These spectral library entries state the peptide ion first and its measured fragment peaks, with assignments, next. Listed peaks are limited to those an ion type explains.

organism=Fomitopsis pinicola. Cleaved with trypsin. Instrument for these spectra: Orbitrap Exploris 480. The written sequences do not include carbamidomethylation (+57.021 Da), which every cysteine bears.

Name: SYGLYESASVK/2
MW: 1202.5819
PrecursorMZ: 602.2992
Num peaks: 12
129.10 18 y1-18
130.09 7 y1-17
136.08 30 imm(Y)
147.11 12 y1
223.11 100 a2
251.10 24 b2
308.13 27 b3
333.22 6 y3
491.28 11 y5
620.32 7 y6
783.39 27 y7
953.50 39 y9
Posterior probability: 0.99